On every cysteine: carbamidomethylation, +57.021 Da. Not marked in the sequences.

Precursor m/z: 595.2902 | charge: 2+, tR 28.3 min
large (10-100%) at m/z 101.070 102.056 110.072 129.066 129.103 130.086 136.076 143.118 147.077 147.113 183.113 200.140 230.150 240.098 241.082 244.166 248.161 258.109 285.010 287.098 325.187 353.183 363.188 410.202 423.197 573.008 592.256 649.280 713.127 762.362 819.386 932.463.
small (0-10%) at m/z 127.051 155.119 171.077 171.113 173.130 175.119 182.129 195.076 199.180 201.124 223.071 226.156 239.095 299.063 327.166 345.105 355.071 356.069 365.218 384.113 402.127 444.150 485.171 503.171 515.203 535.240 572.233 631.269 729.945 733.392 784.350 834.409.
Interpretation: EQIGIGGGDDTK (99%)
Modifications: none | Molecular formula: C48H80N14O21 | Theoretical neutral mass: 1188.5622 Da | Bonds covered: 9 of 11
Identified fragments:
y1	147.113
y2	248.161
y3	363.188
y5	535.240
y6	592.256
y7	649.280
y8	762.362
y9	819.386
y9^2+	410.202
y10	932.463
b2	258.109
y1-H2O	129.103
y1-NH3	130.086
y2-H2O	230.150
y7-H2O	631.269
b2-H2O	240.098
b2-NH3	241.082
b3-H2O	353.183
a1	102.056
internal-IG-CO	143.118
internal-IG	171.113
internal-GGGD	287.098
internal-GGDD	345.105
immonium Q	101.070

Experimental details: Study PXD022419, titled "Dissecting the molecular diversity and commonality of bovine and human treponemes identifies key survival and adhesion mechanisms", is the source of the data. The sample: material: cell pellet. Digestion: trypsin. The experiment used Q Exactive as its mass spectrometer.